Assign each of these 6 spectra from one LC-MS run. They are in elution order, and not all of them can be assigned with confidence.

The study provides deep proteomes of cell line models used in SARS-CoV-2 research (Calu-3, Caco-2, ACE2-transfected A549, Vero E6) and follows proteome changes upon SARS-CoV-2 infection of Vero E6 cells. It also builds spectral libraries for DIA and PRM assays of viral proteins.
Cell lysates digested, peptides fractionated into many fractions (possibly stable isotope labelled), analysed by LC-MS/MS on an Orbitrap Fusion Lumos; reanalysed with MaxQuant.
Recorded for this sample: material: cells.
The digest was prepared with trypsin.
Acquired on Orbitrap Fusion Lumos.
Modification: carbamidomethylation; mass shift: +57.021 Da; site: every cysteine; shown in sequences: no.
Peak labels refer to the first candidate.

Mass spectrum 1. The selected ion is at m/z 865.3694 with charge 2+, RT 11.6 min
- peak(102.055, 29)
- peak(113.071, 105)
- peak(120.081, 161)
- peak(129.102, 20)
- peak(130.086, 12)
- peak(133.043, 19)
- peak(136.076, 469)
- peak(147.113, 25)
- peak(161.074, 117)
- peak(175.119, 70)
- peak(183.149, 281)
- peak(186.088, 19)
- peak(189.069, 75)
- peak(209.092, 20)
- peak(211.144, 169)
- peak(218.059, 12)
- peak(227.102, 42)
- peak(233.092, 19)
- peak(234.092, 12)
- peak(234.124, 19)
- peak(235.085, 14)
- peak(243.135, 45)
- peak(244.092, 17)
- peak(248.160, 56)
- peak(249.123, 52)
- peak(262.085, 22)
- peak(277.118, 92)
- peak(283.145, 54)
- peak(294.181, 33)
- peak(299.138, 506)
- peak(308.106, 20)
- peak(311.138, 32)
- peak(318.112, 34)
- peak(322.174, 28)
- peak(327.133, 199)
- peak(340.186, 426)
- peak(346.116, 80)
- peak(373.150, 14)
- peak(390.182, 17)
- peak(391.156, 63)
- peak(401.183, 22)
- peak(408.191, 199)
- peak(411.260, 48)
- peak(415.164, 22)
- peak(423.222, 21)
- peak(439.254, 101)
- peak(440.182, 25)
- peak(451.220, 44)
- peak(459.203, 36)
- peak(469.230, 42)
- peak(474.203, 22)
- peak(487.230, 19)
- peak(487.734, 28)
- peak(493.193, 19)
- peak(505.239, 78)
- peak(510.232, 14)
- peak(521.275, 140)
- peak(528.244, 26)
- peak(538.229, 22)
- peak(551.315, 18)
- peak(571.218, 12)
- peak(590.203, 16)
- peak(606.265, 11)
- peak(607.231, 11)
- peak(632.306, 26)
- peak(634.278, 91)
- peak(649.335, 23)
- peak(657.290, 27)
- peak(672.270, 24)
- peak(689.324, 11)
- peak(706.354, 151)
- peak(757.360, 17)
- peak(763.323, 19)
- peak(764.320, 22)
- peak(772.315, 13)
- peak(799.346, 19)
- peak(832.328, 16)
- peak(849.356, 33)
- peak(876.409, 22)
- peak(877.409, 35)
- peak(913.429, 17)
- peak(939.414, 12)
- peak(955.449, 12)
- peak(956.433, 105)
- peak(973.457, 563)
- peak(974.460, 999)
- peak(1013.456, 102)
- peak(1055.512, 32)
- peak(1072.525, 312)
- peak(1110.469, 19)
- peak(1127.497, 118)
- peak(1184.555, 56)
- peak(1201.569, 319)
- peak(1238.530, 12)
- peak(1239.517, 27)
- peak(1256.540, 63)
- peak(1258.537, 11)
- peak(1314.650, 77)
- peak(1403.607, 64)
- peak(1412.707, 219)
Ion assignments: 102.055 is immonium E, 120.081 is immonium F, 129.102 is y1-H2O, 130.086 is y1-NH3, 133.043 is immonium C(cam), 136.076 is immonium Y, 147.113 is y1, 248.160 is y2, 299.138 is a2, 327.133 is b2, 346.116 is int. CGQ, 390.182 is y3-H2O, 408.191 is y3, 440.182 is int. YFE, 459.203 is int. CGQL, 474.203 is b3, 521.275 is y4, 538.229 is int. FENF, 632.306 is y5-NH3, 649.335 is y5, 689.324 is y6-NH3, 706.354 is y6, 849.356 is y7-NH3, 1013.456 is y8, 1110.469 is y9-NH3, 1127.497 is y9, 1238.530 is y10-H2O, 1239.517 is y10-NH3, 1256.540 is y10, 1403.607 is y11
Candidates:
  YYFENFCGQLCTK [very strong]
Modified residues: only the fixed ones
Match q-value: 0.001

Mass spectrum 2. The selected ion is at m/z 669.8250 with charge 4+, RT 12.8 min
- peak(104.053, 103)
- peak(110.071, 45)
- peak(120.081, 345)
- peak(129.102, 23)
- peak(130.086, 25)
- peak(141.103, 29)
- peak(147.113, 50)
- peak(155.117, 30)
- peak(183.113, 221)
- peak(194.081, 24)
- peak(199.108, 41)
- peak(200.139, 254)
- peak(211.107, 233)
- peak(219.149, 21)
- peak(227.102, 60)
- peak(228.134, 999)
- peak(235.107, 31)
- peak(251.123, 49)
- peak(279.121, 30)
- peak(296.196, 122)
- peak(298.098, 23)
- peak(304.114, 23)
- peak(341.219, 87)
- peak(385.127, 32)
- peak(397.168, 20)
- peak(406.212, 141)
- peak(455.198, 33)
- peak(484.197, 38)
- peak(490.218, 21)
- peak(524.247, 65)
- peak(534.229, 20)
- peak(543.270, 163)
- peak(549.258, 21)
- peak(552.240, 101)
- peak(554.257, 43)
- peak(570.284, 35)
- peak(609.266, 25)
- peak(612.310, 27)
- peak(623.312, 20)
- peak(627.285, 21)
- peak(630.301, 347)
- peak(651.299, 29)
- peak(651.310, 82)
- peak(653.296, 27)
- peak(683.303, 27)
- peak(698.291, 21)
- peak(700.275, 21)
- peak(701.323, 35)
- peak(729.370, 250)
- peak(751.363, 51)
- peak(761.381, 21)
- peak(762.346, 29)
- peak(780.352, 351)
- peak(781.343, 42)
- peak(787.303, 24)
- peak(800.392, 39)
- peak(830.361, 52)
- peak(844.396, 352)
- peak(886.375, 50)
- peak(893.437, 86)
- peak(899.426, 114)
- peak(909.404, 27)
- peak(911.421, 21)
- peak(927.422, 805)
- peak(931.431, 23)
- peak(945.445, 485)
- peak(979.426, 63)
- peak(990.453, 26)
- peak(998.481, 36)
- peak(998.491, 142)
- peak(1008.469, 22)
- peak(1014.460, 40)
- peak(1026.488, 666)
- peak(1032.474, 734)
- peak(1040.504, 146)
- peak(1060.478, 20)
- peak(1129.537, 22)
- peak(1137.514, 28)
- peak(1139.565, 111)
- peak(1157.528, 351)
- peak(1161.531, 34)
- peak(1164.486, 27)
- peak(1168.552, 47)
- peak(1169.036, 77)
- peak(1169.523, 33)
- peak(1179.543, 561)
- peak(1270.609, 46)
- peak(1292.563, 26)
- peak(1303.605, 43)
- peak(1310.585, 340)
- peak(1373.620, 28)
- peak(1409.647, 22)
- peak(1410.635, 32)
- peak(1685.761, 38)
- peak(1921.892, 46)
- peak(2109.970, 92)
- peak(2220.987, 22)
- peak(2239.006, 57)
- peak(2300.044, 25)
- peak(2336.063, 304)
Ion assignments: 104.053 is immonium M, 110.071 is immonium H, 120.081 is immonium F, 129.102 is y1-H2O, 130.086 is y1-NH3, 147.113 is y1, 199.108 is int. PE-CO, 200.139 is a2, 211.107 is b2-NH3, 227.102 is int. PE, 228.134 is b2, 235.107 is int. FS, 298.098 is int. HC, 304.114 is int. STD, 341.219 is b3, 385.127 is int. SHC, 397.168 is int. HCV, 406.212 is y3, 484.197 is int. VSHC, 543.270 is y4, 552.240 is int. PESTH, 630.301 is y5, 651.310 is int. PESTHV, 729.370 is y6, 844.396 is y7, 945.445 is y8, 1014.460 is y9-H2O, 1032.474 is y9, 1161.531 is y10-H2O, 1179.543 is y10, 1292.563 is y11-H2O, 1310.585 is y11, 1409.647 is y12, 1685.761 is y14, 1921.892 is y16, 2109.970 is y18, 2220.987 is y19-H2O, 2239.006 is y19, 2336.063 is y20
Candidates:
  LNLPESTHVEFVMFSTDVSHCVK [very strong]
Modified residues: only the fixed ones
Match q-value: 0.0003

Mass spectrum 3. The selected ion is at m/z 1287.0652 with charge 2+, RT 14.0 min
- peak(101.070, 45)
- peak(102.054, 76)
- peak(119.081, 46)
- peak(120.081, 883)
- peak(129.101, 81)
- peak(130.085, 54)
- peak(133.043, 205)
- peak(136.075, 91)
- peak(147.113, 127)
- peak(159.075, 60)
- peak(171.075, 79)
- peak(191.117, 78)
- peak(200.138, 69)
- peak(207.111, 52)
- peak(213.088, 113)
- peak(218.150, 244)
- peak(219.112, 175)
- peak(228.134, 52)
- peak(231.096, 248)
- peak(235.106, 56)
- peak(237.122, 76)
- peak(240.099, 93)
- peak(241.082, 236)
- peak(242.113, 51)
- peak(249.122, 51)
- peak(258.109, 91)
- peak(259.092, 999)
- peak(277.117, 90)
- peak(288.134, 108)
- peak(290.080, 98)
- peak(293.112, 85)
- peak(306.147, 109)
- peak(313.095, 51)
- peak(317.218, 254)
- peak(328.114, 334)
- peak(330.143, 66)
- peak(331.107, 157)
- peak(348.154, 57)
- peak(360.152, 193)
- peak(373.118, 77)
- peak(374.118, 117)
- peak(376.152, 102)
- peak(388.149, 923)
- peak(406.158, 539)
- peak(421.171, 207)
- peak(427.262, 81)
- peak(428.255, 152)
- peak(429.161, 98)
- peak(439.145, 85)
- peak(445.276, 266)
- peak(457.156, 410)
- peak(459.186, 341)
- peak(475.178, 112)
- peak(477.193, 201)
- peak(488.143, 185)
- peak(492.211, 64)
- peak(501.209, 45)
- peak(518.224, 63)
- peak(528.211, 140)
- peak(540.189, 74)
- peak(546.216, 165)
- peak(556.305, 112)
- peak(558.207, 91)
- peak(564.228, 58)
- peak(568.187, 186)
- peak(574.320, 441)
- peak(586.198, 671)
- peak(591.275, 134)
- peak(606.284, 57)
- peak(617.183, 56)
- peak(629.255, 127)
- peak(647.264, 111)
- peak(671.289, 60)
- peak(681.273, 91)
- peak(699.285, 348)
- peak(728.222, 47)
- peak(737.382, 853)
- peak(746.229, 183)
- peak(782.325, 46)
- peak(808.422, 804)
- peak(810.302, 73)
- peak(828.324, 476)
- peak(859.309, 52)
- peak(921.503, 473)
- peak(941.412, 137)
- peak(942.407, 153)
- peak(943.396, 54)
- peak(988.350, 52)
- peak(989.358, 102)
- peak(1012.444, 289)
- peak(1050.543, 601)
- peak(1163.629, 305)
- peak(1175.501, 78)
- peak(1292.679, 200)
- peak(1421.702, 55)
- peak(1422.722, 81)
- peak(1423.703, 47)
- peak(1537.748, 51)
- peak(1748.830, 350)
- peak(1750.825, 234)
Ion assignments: 101.070 is immonium Q, 102.054 is a1, 120.081 is immonium F, 129.101 is y1-H2O, 130.085 is y1-NH3, 133.043 is immonium C(cam), 136.075 is immonium Y, 147.113 is y1, 159.075 is int. AS, 191.117 is int. FA-CO, 200.138 is y2-H2O, 207.111 is int. AY-CO, 213.088 is int. PD, 218.150 is y2, 219.112 is int. FA, 228.134 is int. QV, 231.096 is a2, 235.106 is int. AY, 240.099 is int. EQ-H2O, 241.082 is b2-H2O, 249.122 is int. EF-CO, 258.109 is int. EQ, 259.092 is b2, 277.117 is int. EF, 288.134 is int. FAS-H2O, 293.112 is int. YE, 306.147 is int. FAS, 317.218 is y3, 328.114 is int. PDD, 330.143 is int. EFA-H2O, 348.154 is int. EFA, 373.118 is int. CPD, 374.118 is int. DEE, 388.149 is b3-H2O, 406.158 is b3, 421.171 is int. YEQ, 428.255 is y4-NH3, 445.276 is y4, 457.156 is int. PDDE, 459.186 is b4-H2O, 477.193 is b4, 488.143 is int. CPDD, 492.211 is int. AYEQ, 546.216 is b5-H2O, 556.305 is y5-H2O, 564.228 is b5, 574.320 is y5, 586.198 is int. PDDEE, 647.264 is b6-H2O, 699.285 is int. PDDEEI, 737.382 is y6, 808.422 is y7, 921.503 is y8, 1050.543 is y9, 1163.629 is y10, 1292.679 is y11, 1421.702 is y12, 1748.830 is y15
Candidates:
  EEFASTCPDDEEIELAYEQVAK [very strong]
Modified residues: only the fixed ones
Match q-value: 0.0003

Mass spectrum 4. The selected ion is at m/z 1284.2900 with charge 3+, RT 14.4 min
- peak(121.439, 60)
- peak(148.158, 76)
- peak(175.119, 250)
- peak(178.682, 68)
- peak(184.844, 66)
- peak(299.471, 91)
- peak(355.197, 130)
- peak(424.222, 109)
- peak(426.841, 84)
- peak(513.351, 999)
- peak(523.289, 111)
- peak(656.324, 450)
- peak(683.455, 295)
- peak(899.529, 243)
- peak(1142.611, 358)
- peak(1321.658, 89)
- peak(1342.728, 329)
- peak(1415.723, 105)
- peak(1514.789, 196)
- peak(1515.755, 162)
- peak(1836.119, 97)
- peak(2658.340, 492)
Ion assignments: 175.119 is y1, 355.197 is b4-H2O, 513.351 is y4, 683.455 is y6, 899.529 is y8, 1142.611 is y10, 1342.728 is y12, 1514.789 is y14, 2658.340 is y25
Candidates:
  LGTTAGQM(ox)CSGLPGLSSVDINNFGDSINESEGIPLKR [weak]

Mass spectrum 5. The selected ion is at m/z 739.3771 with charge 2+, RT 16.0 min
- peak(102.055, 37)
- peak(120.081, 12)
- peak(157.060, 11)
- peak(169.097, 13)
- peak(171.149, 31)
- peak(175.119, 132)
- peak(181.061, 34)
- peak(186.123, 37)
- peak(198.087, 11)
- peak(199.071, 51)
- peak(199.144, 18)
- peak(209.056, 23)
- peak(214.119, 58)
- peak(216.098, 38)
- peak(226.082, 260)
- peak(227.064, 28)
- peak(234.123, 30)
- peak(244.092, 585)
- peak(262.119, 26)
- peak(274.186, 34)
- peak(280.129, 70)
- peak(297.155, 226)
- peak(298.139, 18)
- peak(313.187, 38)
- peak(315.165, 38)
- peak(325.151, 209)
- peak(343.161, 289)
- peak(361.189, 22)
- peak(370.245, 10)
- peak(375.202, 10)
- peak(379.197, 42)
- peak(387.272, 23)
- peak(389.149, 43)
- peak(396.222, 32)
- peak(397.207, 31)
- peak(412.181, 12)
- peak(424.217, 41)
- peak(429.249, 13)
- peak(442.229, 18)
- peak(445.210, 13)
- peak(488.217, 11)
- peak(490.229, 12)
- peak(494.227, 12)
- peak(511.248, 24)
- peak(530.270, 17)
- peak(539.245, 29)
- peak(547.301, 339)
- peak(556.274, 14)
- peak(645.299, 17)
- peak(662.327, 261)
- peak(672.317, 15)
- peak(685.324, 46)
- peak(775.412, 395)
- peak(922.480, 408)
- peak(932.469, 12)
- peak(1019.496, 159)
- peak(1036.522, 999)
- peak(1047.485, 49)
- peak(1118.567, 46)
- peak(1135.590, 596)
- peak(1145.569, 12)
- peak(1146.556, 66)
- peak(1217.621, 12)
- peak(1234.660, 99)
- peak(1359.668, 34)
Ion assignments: 102.055 is a1, 120.081 is immonium F, 171.149 is int. VV-CO, 175.119 is y1, 186.123 is int. NV-CO, 199.144 is int. VV, 214.119 is int. NV, 216.098 is a2, 226.082 is b2-H2O, 227.064 is b2-NH3, 234.123 is int. NF-CO, 244.092 is b2, 262.119 is int. NF, 274.186 is y2, 313.187 is int. NVV, 315.165 is a3, 325.151 is b3-H2O, 343.161 is b3, 361.189 is int. VNF, 370.245 is y3-NH3, 375.202 is int. NFI, 387.272 is y3, 389.149 is int. IDC, 424.217 is b4-H2O, 442.229 is b4, 488.217 is int. DCLV, 490.229 is int. NFID, 530.270 is y4-NH3, 539.245 is b5-NH3, 547.301 is y4, 556.274 is b5, 645.299 is y5-NH3, 662.327 is y5, 685.324 is b6-H2O, 775.412 is y6, 922.480 is y7, 1019.496 is y8-NH3, 1036.522 is y8, 1118.567 is y9-NH3, 1135.590 is y9, 1234.660 is y10
Candidates:
  ENVVNFIDCLVR [very strong]
Modified residues: only the fixed ones
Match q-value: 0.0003

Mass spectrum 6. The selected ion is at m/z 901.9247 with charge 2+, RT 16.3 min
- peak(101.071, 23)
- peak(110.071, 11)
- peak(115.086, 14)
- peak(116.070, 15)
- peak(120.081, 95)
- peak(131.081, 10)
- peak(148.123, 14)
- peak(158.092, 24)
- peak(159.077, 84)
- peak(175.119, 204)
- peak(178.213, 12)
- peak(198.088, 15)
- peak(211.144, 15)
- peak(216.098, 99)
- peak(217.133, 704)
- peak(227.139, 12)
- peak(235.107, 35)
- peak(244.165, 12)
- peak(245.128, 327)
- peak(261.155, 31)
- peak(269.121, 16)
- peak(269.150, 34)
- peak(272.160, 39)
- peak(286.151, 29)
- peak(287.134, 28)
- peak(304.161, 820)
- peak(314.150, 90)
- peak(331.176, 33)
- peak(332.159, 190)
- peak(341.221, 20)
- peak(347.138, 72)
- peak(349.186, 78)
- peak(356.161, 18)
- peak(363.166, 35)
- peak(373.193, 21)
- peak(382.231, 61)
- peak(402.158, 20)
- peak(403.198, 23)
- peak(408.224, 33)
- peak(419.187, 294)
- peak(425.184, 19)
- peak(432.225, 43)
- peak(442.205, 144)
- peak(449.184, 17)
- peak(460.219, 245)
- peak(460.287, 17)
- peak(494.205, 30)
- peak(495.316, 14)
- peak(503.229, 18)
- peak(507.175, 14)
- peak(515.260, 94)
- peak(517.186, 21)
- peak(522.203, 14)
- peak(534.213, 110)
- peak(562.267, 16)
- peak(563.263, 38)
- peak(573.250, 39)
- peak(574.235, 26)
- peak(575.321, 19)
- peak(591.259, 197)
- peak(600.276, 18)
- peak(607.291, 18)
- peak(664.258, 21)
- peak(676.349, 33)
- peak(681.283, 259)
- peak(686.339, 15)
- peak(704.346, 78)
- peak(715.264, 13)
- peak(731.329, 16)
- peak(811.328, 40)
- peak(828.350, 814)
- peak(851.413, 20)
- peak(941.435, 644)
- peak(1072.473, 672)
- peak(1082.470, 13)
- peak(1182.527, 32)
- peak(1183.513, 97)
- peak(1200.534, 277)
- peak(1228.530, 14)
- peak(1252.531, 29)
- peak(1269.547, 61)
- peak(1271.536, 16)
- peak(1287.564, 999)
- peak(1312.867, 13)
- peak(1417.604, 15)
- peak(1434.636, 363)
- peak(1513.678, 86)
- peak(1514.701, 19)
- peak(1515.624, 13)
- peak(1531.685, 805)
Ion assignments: 101.071 is immonium Q, 120.081 is immonium F, 131.081 is a2, 158.092 is y1-NH3, 159.077 is b2, 175.119 is y1, 198.088 is int. SQ-H2O, 211.144 is int. IP, 216.098 is int. SQ, 217.133 is int. PF-CO, 235.107 is int. FS, 244.165 is a3, 245.128 is int. PF, 272.160 is b3, 286.151 is y2-H2O, 287.134 is y2-NH3, 304.161 is y2, 314.150 is int. PFS-H2O, 332.159 is int. PFS, 347.138 is int. SQM, 363.166 is int. FSQ, 373.193 is int. QMI, 402.158 is y3-NH3, 419.187 is y3, 460.219 is int. PFSQ, 494.205 is int. FSQM, 507.175 is int. FDDE, 517.186 is y4-NH3, 534.213 is y4, 591.259 is int. PFSQM, 664.258 is y5-NH3, 681.283 is y5, 704.346 is int. PFSQMI, 811.328 is y6-NH3, 828.350 is y6, 941.435 is y7, 1072.473 is y8, 1182.527 is y9-H2O, 1183.513 is y9-NH3, 1200.534 is y9, 1269.547 is y10-H2O, 1287.564 is y10, 1417.604 is y11-NH3, 1434.636 is y11, 1513.678 is y12-H2O, 1531.685 is y12
Candidates:
  TGIPFSQMIFFDDER [very strong]
Modified residues: none
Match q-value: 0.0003